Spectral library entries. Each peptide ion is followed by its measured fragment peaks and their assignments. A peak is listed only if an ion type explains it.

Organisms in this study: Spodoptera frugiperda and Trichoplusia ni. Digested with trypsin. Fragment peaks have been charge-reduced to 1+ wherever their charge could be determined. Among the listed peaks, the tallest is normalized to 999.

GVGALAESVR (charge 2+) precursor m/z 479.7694
112.087 16 Imm-R-NH3
129.066 38 GA internal
129.102 999 a2
157.097 270 b2
157.134 69 AL-CO internal
158.091 48 y1-NH3
159.113 77 SV-CO internal
169.097 21 SV-H2O internal
175.119 260 y1
185.129 62 AL internal
187.108 42 SV internal
201.087 24 AE internal
214.119 299 b3
228.134 25 VGA internal
242.150 67 GAL internal
257.161 165 y2-NH3
274.187 28 y2
285.156 76 b4
344.193 44 y3-NH3
361.219 158 y3
490.262 193 y4
561.299 540 y5
674.383 415 y6
745.420 84 y7
785.415 23 y8-NH3
802.441 729 y8
Estimated probability: 0.99

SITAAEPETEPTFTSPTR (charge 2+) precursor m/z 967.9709
143.081 36 AA internal
145.097 28 TA-CO internal
173.092 98 TA internal
173.128 129 a2
175.119 46 y1
199.107 41 PT internal
201.087 76 AE internal
201.123 115 b2
226.118 21 TAA-H2O internal
227.102 52 EP internal
244.129 98 TAA internal
272.124 33 AAE internal
284.160 148 b3-H2O
302.170 86 b3
310.139 25 PET-H2O internal
328.149 27 PET internal
355.197 210 b4-H2O
373.169 45 TAAE internal
416.250 28 a5
426.234 100 b5-H2O
444.245 50 b5
457.190 34 EPET internal
460.252 43 y4
555.277 38 b6-H2O
561.298 37 y5
708.366 23 y6
889.439 19 y8-NH3
906.465 365 y8
1035.508 55 y9
1136.557 116 y10
1265.601 30 y11
1344.637 70 y12-H2O
1362.651 999 y12
1473.682 43 y13-H2O
1491.694 113 y13
1562.731 77 b15
1633.776 20 y15
Estimated probability: 0.99

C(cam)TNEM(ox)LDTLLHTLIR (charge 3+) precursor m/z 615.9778
110.072 279 Imm-H
133.043 446 a1
158.093 33 y1-NH3
175.119 289 y1
187.144 61 TL-CO internal
215.139 52 TL internal
216.098 70 TN internal
226.083 55 NE-H2O internal
229.118 41 LD internal
234.091 324 a2
239.115 35 HT internal
244.074 46 b2-H2O
244.093 98 NE internal
259.075 61 EM(ox)-H2O internal
262.086 160 b2
277.085 55 EM(ox) internal
288.203 73 y2
312.156 88 LDT-H2O internal
330.166 59 LDT internal
358.117 43 b3-H2O
391.129 105 NEM(ox) internal
401.287 134 y3
502.335 437 y4
505.168 34 b4
621.382 198 y5-H2O
622.374 58 y5-NH3
639.393 999 y5
734.467 60 y6-H2O
752.479 592 y6
865.563 248 y7
948.604 35 y8-H2O
966.610 430 y8
1063.625 104 y9-H2O
1081.637 434 y9
1176.714 59 y10-H2O
1194.721 280 y10
1341.757 39 y11
1406.801 34 y12-CH4SO
1520.846 44 y13-CH4SO
Estimated probability: 0.99

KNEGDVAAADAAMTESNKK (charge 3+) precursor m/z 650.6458
129.102 796 y1-H2O
130.086 135 y1-NH3
147.113 211 y1
226.119 173 b2-NH3
243.146 130 b2
258.109 465 AAD internal
274.120 125 AAM internal
275.208 132 y2
313.150 83 b6-H2O^2+
329.144 184 AAAD internal
389.250 106 y3
416.141 92 NEGD internal
476.282 325 y4
544.237 196 b5
605.324 236 y5
643.301 441 b6
697.317 116 b7-NH3
706.373 775 y6
714.342 999 b7
768.353 117 b8-NH3
785.379 820 b8
819.396 93 y7-H2O
837.413 767 y7
856.417 235 b9
908.450 567 y8
971.442 692 b10
979.489 285 y9
1042.478 142 b11
1094.514 291 y10
1113.515 154 b12
1165.548 163 y11
Estimated probability: 0.99

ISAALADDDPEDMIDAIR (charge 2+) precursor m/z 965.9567
115.087 57 AA-CO internal
143.081 42 AA internal
157.133 73 AL-CO internal
159.076 68 SA internal
173.129 86 a2
175.119 241 y1
183.113 122 b2-H2O
185.128 93 AL internal
187.072 41 AD internal
201.123 151 b2
212.103 49 SAA-H2O internal
227.103 36 PE internal
230.114 269 SAA internal
254.150 306 b3-H2O
256.165 93 AAL internal
272.160 175 b3
315.203 174 a4
325.187 136 b4-H2O
343.198 380 b4
359.240 286 y3
474.268 67 y4
718.391 209 y6
833.418 72 y7
1059.513 999 y9
1174.536 131 y10
1289.572 140 y11
1404.594 184 y12
1475.633 307 y13
1588.718 89 y14
Estimated probability: 0.99